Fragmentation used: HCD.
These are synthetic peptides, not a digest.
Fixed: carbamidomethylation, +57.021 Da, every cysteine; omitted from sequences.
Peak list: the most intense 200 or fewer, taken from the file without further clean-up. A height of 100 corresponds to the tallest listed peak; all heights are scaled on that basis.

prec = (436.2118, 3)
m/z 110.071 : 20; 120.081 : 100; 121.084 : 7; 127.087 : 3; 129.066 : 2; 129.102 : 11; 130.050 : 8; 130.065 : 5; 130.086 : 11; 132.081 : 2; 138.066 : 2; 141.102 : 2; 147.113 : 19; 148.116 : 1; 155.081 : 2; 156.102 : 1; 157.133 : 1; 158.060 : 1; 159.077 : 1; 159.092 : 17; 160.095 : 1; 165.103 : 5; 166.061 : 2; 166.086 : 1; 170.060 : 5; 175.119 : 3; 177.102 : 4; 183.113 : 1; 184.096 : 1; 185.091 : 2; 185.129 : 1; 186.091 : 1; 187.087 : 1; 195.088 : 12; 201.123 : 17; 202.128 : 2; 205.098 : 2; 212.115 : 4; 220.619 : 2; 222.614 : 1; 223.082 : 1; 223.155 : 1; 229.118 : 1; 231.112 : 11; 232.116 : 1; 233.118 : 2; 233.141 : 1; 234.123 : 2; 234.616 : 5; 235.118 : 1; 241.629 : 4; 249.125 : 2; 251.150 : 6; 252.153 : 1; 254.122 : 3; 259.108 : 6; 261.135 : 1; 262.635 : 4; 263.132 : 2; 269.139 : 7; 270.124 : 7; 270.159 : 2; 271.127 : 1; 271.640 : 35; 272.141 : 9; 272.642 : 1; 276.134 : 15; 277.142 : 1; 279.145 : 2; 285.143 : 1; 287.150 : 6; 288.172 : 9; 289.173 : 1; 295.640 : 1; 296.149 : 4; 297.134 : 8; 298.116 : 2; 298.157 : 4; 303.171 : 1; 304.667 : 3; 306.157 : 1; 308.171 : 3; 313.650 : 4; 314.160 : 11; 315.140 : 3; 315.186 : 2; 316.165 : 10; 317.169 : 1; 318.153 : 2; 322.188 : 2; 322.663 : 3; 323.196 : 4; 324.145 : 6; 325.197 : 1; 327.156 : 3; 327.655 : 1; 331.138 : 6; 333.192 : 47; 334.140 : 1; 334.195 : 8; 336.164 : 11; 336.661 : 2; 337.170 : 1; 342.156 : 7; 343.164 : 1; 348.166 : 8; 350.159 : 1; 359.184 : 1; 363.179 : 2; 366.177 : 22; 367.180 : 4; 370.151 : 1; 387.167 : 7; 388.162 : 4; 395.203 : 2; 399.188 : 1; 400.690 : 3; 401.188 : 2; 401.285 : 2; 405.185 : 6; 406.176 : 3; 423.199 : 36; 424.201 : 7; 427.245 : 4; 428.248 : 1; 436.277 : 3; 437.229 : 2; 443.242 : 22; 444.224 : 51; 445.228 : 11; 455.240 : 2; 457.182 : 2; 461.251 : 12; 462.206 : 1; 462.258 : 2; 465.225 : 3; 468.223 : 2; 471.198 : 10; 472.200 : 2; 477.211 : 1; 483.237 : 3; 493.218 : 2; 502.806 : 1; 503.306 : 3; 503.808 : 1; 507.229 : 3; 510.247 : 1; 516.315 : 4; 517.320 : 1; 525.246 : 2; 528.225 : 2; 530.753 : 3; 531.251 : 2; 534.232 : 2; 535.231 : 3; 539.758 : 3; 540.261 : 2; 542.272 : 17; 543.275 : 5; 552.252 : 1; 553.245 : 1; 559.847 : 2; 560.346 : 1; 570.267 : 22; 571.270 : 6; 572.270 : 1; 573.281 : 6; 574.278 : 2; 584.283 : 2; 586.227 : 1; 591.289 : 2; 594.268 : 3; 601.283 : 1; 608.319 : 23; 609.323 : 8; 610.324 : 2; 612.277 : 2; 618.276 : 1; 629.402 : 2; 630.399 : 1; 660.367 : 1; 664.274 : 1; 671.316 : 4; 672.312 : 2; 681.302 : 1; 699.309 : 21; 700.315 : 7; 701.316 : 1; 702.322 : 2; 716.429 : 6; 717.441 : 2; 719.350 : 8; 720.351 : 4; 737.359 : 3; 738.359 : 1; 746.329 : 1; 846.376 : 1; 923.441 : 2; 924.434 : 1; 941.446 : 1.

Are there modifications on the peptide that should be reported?
None.

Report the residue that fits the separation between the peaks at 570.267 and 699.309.
Here the gap is 129.042, a match for glutamate (E) with its residue mass of 129.043.

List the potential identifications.
DIHGFEFQWK
Certainty: 0.99

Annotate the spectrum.
ion	m/z
imm H	110.071
imm F	120.081
imm F isotope	121.084
y1-H2O	129.102
y1-NH3	130.086
y1	147.113
y1 isotope	148.116
imm W	159.092
imm W isotope	160.095
internal GF-CO	177.102
internal HG	195.088
a2	201.123
a2 isotope	202.128
internal GF	205.098
y3-NH3++	222.614
internal IH-CO	223.155
b2	229.118
internal IH	251.150
internal IH isotope	252.153
internal FQ	276.134
y4-NH3++	296.149
internal IHG	308.171
y2-NH3	316.165
y2-NH3 isotope	317.169
y2	333.192
internal GFE	334.140
y2 isotope	334.195
internal HGF	342.156
b3-H2O	348.166
b6++	350.159
b3	366.177
b3 isotope	367.180
a4	395.203
b4-H2O	405.185
b4	423.199
b4 isotope	424.201
y3-H2O	443.242
y3-NH3	444.224
y3-NH3 isotope	445.228
internal IHGF	455.240
y3	461.251
y3 isotope	462.258
internal HGFE	471.198
internal HGFE isotope	472.200
y8-H2O++	530.753
y8-H2O++ isotope	531.251
y8++	539.758
y8++ isotope	540.261
a5	542.272
a5 isotope	543.275
b5-H2O	552.252
b5	570.267
b5 isotope	571.270
b5 2nd isotope	572.270
y4-NH3	591.289
y4	608.319
y4 isotope	609.323
y4 2nd isotope	610.324
a6	671.316
b6-H2O	681.302
b6	699.309
b6 isotope	700.315
b6 2nd isotope	701.316
y5-H2O	719.350
y5-H2O isotope	720.351
y5	737.359
y5 isotope	738.359
b7	846.376
y7-H2O	923.441
y7	941.446

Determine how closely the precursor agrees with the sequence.
With a calculated m/z of 436.2120, the error comes to -0.5 ppm.

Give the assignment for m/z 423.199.
Ion: b4. m/z: 423.199. Corresponds to the first 4 residues (DIHG), charge 1+.